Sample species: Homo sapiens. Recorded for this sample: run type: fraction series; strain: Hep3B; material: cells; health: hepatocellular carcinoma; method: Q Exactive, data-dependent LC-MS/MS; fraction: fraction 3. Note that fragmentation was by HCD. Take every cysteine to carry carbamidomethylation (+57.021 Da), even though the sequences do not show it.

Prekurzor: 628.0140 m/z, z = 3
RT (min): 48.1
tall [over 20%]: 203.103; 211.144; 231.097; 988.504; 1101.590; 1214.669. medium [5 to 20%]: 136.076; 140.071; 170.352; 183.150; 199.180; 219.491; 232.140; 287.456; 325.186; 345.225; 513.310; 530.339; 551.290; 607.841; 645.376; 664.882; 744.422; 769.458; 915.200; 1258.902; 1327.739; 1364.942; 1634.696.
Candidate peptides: {"TENPLILIDEVDKIGRG": "firm, 99%"}
Modifications: none
Calculated monoisotopic mass: 1881.0207 Da
Bonds covered: 10 of 16
Protein: Lon protease homolog, mitochondrial (LONP1, P36776)
Position in protein: 582-598
Organism: Homo sapiens
Neutral mass: 1881.020 Da
Order not shown by the fragments: T1-E2, P4-L5, D9-E10, K13-G15, R16-G17
Peak identities:
mz,ion
183.150,internal PL-CO
203.103,a2
211.144,internal PL
231.097,b2
232.140,y2
325.186,internal NPL
513.310,y5-NH3
530.339,y5
551.290,y10 2+
607.841,y11 2+
645.376,y6
744.422,y7
769.458,y14 2+
988.504,y9
1101.590,y10
1214.669,y11
1327.739,y12